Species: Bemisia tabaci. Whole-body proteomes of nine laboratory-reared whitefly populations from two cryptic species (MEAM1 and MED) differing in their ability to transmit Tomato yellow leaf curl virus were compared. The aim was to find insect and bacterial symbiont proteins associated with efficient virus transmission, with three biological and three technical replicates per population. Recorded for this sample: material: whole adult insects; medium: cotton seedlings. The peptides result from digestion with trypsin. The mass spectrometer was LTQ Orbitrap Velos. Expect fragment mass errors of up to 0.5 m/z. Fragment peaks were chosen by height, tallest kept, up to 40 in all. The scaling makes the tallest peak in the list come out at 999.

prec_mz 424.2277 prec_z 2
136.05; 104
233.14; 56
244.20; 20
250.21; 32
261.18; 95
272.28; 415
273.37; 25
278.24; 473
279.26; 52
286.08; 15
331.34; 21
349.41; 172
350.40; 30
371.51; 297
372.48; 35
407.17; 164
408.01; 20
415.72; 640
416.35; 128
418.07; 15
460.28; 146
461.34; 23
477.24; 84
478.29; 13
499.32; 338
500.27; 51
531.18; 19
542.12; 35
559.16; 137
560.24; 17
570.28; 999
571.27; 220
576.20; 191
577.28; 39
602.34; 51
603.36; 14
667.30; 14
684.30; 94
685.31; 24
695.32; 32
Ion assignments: 272.28 y2; 371.51 y3; 499.32 y4; 570.28 y5; 684.30 y6; 278.24 b2; 349.41 b3; 477.24 b4; 576.20 b5; 261.18 b2-NH3; 331.34 b3-H2O; 460.28 b4-NH3; 559.16 b5-NH3; 350.40 b3 13C; 372.48 y3 13C; 461.34 b4-NH3 13C; 478.29 b4 13C; 500.27 y4 13C; 560.24 b5-NH3 13C; 571.27 y5 13C; 577.28 b5 13C; 685.31 y6 13C
Putative peptide: YNAQVPR
Certainty: fairly confident
Modified residues: none
Molecular formula: C37H58N12O11
Share of listed intensity explained: 73%
Cleavages seen: 5 of 6
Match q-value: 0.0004
Protein match: Cuticular protein (BEMITA_LOCUS6318, A0A9P0F3F1)
Location: 27-33
Observed mass: 846.441 Da
Order not shown by the fragments: P6-R7